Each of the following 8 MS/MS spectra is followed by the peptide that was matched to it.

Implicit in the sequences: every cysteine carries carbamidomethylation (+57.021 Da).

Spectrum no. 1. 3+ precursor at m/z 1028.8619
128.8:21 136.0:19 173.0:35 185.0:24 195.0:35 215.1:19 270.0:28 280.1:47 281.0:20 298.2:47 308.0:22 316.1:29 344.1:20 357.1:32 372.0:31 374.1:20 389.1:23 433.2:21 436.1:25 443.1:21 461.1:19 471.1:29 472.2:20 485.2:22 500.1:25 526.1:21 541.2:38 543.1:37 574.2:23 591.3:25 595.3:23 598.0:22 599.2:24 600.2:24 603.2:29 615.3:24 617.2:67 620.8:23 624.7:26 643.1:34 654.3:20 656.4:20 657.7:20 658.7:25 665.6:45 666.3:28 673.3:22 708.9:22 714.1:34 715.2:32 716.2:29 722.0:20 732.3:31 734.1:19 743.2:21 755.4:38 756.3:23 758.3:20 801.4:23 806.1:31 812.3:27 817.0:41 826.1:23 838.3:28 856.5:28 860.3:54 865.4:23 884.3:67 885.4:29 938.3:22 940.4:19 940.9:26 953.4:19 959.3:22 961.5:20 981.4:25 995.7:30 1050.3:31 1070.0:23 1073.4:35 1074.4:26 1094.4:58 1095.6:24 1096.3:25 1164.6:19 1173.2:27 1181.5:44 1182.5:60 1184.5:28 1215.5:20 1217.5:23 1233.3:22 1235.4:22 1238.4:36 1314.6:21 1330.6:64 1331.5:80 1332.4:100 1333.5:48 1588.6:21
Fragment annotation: 374.1 [y3+ +QVK], 617.2 [y5+ +DQ], 732.3 [y6+ +D], 860.3 [y7+ +Q], 959.3 [y8+ +V], 1073.4 [y9+ +N], 1233.3 [y10+ +C], 1330.6 [y11+ +P], 995.7 [y17++], 543.1 [b4+], 656.4 [b5+ +L], 755.4 [b6+ +V], 884.3 [b7+ +E], 981.4 [b8+ +P], 1094.4 [b9+ +L], 1181.5 [b10+ +S], 591.3 [b10++], 485.2 [y4-NH3+], 599.2 [y5-H2O+], 526.1 [b4-NH3+], 1215.5 [y21++ or y10-H2O+], 136.0 [imm Y], 756.3 [b6+ isotope], 885.4 [b7+ isotope], 1074.4 [y9+ isotope]
Call: KVWELVEPLSPSLYLPCNVQDDQQVK, probability 99%
Molecular formula: C139H218N34O43S
Calculated monoisotopic mass: 3083.5638 Da
Explained intensity: 28%
Order not shown by the fragments: K1-E4, P11-L15, D22-Q23, Q24-K26

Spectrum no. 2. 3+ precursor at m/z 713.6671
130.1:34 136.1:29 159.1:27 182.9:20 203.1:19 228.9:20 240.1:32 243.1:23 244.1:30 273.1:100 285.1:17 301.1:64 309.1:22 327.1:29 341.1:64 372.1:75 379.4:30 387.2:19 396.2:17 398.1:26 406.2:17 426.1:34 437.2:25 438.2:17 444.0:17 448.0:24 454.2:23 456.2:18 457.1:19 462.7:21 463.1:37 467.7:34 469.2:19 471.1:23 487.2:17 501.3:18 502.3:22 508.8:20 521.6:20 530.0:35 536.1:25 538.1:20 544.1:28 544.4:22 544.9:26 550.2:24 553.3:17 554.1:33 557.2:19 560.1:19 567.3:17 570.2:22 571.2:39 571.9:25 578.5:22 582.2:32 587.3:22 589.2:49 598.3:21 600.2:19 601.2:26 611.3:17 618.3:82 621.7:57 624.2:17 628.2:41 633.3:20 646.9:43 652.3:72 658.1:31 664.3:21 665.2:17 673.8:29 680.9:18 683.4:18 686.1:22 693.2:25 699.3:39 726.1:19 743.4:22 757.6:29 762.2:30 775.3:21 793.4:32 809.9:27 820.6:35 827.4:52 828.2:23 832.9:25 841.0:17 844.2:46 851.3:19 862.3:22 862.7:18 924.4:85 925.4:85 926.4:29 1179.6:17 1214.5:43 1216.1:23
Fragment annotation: 244.1 [y2+ +PK], 600.2 [y5+ +NNQ], 827.4 [y7+ +IN], 924.4 [y8+ +P], 462.7 [y8++], 699.3 [y12++], 301.1 [b2+ +NW], 501.3 [b4+ +AE], 743.4 [b6+ +QN], 469.2 [y4-NH3+], 582.2 [y5-H2O+], 273.1 [a2+], 601.2 [a5+], 372.1 [b3+ or y3+], 159.1 [imm W]
Call: NWAEQNQDQTPINNNQPK, probability 90%
Molecular formula: C89H135N29O33
Calculated monoisotopic mass: 2137.9777 Da
Explained intensity: 21%
Order not shown by the fragments: N1-W2, A3-E4, Q5-N6, Q7-T10, I12-N13, N14-Q16, P17-K18

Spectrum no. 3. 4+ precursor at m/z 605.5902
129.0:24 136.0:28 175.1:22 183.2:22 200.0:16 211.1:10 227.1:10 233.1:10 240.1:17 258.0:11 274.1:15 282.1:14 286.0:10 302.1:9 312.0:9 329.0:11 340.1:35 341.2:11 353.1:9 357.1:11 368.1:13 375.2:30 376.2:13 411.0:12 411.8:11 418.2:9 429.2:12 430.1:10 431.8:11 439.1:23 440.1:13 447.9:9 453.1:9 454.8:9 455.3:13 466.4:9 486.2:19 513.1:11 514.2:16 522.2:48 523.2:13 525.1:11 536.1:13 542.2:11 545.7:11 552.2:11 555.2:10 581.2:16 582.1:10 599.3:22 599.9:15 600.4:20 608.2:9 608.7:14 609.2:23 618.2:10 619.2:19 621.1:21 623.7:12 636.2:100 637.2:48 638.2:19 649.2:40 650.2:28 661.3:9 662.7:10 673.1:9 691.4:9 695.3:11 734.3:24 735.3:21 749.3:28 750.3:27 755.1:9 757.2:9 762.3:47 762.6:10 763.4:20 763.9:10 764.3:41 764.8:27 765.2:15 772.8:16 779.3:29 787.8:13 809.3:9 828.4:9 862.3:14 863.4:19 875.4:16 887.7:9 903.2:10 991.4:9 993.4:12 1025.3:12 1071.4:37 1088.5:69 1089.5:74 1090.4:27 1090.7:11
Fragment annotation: 175.1 [y1+ +R], 274.1 [y2+ +V], 375.2 [y3+ +T], 522.2 [y4+ +F], 636.2 [y5+ +N], 749.3 [y6+ +I], 862.3 [y7+ +L], 991.4 [y8+ +E], 1088.5 [y9+ +P], 608.7 [y10++ +K], 772.8 [y13++ +QAE], 211.1 [b2+ +IP], 542.2 [b5+ +IAF], 599.3 [b6+ +G], 762.3 [b7+ +Y], 875.4 [b8+ +I], 779.3 [b14++], 357.1 [y3-H2O+], 619.2 [y5-NH3+], 1071.4 [y9-NH3+], 734.3 [a7+], 136.0 [imm Y], 523.2 [y4+ isotope], 637.2 [y5+ isotope]
Call: IPIAFGYIQAEKPELINFTVR, probability 99%
Molecular formula: C115H179N27O30
Calculated monoisotopic mass: 2418.3311 Da
Explained intensity: 37%
Order not shown by the fragments: I1-P2, I3-F5, Q9-E11

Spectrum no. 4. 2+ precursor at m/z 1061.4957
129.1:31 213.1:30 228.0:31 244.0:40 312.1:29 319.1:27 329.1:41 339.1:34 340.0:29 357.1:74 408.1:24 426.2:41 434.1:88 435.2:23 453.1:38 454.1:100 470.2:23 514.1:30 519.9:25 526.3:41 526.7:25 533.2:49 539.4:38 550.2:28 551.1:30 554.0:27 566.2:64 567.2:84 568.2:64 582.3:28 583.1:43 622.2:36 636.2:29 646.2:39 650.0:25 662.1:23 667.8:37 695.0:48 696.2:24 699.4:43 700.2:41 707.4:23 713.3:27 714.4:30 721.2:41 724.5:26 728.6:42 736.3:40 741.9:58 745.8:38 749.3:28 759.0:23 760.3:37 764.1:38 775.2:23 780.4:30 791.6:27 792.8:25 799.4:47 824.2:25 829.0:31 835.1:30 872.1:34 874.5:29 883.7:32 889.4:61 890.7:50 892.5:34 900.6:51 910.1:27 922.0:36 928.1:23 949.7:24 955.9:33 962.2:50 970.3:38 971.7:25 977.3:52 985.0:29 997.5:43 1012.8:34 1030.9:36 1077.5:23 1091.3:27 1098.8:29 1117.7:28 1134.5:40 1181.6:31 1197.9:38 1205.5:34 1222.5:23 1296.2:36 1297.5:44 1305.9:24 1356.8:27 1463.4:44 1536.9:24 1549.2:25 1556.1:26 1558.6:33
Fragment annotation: 319.1 [y3+ +DGK], 434.1 [y4+ +D], 533.2 [y5+ +V], 646.2 [y6+ +L], 775.2 [y7+ +E], 889.4 [y9+ +GG], 1296.2 [y12+ +YDE], 997.5 [y18++], 244.0 [b2+ +QD], 357.1 [b3+ +L], 713.3 [b6+ +NLE], 129.1 [y1-H2O+], 874.5 [y16-H2O++], 339.1 [b3-H2O+], 453.1 [b4-H2O+], 454.1 [b4-NH3+], 566.2 [b5-H2O+], 329.1 [a3+], 567.2 [y11++ or b5-NH3+], 435.2 [y4+ isotope]
Call: QDLNLEIYDEGGELVDDGK, probability 99%
Molecular formula: C90H140N22O37
Calculated monoisotopic mass: 2120.9750 Da
Explained intensity: 26%
Order not shown by the fragments: N4-E6, Y8-E10, D17-K19

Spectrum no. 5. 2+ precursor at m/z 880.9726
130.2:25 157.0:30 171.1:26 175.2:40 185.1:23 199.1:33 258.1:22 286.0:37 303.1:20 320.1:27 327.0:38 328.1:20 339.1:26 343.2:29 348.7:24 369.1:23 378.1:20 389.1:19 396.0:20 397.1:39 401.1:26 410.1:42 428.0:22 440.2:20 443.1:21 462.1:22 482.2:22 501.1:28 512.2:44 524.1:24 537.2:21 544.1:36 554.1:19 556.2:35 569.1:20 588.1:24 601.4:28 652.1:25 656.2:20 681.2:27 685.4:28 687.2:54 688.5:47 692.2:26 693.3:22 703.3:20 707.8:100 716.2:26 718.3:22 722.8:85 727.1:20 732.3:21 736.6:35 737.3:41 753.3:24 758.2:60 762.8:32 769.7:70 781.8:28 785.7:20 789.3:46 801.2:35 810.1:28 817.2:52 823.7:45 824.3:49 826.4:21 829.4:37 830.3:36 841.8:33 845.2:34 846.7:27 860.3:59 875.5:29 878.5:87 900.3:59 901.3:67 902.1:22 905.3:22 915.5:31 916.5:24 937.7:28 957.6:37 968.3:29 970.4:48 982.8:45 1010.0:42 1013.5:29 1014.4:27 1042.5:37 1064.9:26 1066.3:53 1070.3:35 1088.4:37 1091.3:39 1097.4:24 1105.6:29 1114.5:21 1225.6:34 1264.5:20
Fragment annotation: 175.2 [y1+ +R], 343.2 [y3+ +PA], 588.1 [y5+ +NM], 758.2 [y7+ +GI], 829.4 [y8+ +A], 900.3 [y9+ +A], 1013.5 [y10+ +L], 1114.5 [y11+ +T], 781.8 [y15++], 199.1 [b2+ +VV], 157.0 [y1-H2O+], 171.1 [a2+], 389.1 [a4+]
Call: VVFATETLAAGINMPAR, probability 90%
Molecular formula: C78H129N21O23S
Calculated monoisotopic mass: 1759.9291 Da
Explained intensity: 13%
Order not shown by the fragments: F3-E6, G11-I12, N13-M14, P15-A16

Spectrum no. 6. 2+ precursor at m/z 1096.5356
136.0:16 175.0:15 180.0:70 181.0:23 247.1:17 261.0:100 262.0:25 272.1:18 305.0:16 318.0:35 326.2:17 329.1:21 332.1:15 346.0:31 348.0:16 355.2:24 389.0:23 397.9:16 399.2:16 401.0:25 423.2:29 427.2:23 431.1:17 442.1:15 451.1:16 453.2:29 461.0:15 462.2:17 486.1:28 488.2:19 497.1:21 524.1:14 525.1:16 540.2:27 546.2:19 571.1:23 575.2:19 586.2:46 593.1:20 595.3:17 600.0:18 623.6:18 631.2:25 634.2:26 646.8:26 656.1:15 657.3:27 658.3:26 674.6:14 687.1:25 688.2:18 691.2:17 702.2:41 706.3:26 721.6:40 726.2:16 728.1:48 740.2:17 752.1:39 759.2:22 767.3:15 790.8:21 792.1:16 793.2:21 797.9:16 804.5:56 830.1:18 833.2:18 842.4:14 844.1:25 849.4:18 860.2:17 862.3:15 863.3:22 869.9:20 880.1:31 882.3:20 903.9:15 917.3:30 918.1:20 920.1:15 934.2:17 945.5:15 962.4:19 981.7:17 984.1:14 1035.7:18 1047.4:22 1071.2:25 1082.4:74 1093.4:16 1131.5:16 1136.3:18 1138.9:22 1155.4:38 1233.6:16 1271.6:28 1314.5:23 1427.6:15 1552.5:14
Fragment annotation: 423.2 [y3+ +YLK], 586.2 [y4+ +Y], 657.3 [y5+ +A], 1155.4 [y9+], 261.0 [b2+ +IM(ox)], 431.1 [b4+ +IG], 917.3 [y7-H2O+], 346.0 [a3+], 136.0 [imm Y]
Call: IM(ox)IGTYALSAGYYDAYYLK, probability 90%
Molecular formula: C104H150N20O30S
Calculated monoisotopic mass: 2191.0547 Da
Explained intensity: 14%
Order not shown by the fragments: I1-M2, I3-G4, T5-A10, G11-D14, Y17-K19

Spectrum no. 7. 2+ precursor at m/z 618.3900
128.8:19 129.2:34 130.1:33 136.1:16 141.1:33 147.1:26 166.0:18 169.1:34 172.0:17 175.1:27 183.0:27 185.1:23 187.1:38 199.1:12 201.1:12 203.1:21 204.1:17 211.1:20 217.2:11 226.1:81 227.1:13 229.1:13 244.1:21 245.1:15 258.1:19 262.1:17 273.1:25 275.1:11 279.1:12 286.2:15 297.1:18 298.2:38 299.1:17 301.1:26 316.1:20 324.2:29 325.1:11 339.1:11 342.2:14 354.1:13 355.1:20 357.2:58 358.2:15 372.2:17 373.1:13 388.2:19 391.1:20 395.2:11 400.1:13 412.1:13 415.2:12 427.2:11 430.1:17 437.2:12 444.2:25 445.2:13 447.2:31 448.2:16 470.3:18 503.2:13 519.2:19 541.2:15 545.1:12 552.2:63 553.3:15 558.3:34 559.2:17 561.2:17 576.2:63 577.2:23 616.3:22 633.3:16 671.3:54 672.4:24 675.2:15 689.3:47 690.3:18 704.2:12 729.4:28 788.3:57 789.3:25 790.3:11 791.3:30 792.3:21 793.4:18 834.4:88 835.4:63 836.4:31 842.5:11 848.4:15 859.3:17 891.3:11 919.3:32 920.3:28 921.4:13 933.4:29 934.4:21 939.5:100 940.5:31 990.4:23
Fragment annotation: 147.1 [y1+ +K], 275.1 [y2+ +Q], 388.2 [y3+ +I], 503.2 [y4+ +D], 616.3 [y5+ +I], 729.4 [y6+ +I], 842.5 [y7+ +I], 939.5 [y8+ +P], 169.1 [b2+ +AP], 297.1 [b3+ +K], 848.4 [b8+], 279.1 [b3-H2O+], 141.1 [a2+], 940.5 [y8+ isotope]
Call: APKPIIIDIQK, probability 90%
Molecular formula: C58H102N14O15
Calculated monoisotopic mass: 1234.7649 Da
Explained intensity: 15%
Order not shown by the fragments: A1-P2

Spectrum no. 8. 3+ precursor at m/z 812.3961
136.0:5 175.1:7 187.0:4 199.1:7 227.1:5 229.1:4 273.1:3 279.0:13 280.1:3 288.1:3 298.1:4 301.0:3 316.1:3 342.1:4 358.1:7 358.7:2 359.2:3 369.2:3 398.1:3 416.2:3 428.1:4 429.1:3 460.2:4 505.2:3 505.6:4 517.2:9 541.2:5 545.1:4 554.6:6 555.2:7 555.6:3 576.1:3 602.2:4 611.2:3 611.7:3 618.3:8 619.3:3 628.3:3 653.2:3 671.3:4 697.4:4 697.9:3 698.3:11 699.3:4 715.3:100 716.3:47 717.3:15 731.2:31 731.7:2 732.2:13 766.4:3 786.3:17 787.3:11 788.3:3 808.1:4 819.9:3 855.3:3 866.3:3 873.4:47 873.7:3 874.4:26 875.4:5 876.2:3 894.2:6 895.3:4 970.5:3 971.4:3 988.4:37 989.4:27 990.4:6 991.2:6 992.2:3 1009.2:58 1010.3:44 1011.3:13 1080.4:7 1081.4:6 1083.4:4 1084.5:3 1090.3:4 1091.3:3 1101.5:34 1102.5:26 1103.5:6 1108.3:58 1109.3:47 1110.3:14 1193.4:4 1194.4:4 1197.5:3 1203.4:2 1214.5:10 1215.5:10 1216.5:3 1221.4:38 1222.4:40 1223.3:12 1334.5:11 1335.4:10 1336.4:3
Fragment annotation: 175.1 [y1+ +R], 288.1 [y2+ +L], 460.2 [y4+ +TA], 517.2 [y5+ +G], 618.3 [y6+ +T], 715.3 [y7+ +P], 786.3 [y8+ +A], 873.4 [y9+ +S], 988.4 [y10+ +D], 1101.5 [y11+ +I], 1214.5 [y12+ +I], 301.0 [b2+ +HY], 416.2 [b3+ +D], 545.1 [b4+ +E], 602.2 [b5+ +G], 731.2 [b6+ +E], 894.2 [b7+ +Y], 1009.2 [b8+ +D], 1108.3 [b9+ +V], 1221.4 [b10+ +L], 611.2 [b10++], 1334.5 [b11+ +I], 342.1 [y3-NH3+], 698.3 [y7-NH3+], 855.3 [y9-H2O+], 971.4 [y10-NH3+], 1203.4 [b10-H2O+], 136.0 [imm Y], 619.3 [y6+ isotope], 699.3 [y7-NH3+ isotope], 716.3 [y7+ isotope], 895.3 [b7+ isotope], 989.4 [y10+ isotope], 1010.3 [b8+ isotope], 1102.5 [y11+ isotope], 1109.3 [b9+ isotope], 1335.4 [b11+ isotope]
Call: HYDEGEYDVLIIDSAPTGTALR, probability 99%
Molecular formula: C107H163N27O38
Calculated monoisotopic mass: 2434.1652 Da
Explained intensity: 67%
Order not shown by the fragments: H1-Y2, T19-A20

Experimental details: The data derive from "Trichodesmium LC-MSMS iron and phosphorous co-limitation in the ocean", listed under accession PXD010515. Taxonomy: Trichodesmium erythraeum IMS101. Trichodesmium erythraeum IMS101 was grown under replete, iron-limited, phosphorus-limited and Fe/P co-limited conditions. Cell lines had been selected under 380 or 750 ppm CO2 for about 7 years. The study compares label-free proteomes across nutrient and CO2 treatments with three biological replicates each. Sample conditions: strain: IMS101. The proteins had been digested by trypsin. MS instrument: Orbitrap Fusion. Fragment tolerance: 0.5 m/z.